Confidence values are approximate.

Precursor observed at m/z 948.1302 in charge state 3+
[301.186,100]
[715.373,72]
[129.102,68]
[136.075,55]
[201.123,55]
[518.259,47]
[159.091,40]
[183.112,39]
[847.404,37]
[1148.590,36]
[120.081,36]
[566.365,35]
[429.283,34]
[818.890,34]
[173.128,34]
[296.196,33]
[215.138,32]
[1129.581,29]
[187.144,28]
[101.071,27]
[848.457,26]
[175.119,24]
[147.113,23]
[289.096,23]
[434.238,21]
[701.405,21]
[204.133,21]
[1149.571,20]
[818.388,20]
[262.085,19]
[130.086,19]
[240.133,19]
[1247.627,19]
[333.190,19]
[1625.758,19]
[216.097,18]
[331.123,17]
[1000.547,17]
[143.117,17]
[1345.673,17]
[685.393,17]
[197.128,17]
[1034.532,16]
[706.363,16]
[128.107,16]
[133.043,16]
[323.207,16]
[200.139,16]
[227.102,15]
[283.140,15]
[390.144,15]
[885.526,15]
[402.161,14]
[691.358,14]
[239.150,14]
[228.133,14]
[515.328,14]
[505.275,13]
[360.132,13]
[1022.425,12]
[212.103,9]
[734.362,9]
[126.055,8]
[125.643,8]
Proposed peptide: VTITC[Carbamidomethyl]QASQDISNYLNWYQQKPGK (0.90)
Species: Homo sapiens | Observed mass: 2841.369 Da
Fragment ions: 301.186 y3 | 129.102 y1-18 | 136.075 immonium Y | 201.123 b2 | 159.091 immonium W | 183.112 b2-18 | 1148.590 y9 | 429.283 y4 | 173.128 a2 | 296.196 b3-18 | 101.071 immonium Q | 848.457 y7 | 147.113 y1 | 204.133 y2 | 130.086 y1-17 | 331.123 int(SQD) | 685.393 y6 | 1034.532 y8 | 133.043 immonium C(cam) | 390.144 int(TC[Carbamidomethyl]Q) | 402.161 int(ASQD) | 360.132 int(C[Carbamidomethyl]QA)

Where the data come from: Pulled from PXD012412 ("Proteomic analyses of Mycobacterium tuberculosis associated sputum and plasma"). Organisms in this study: Mycobacterium tuberculosis and Homo sapiens. Recorded for this sample: extract: FASP tryptic digest. Digest: trypsin. Mass spectrometer: Q Exactive. Fragmentation method: HCD.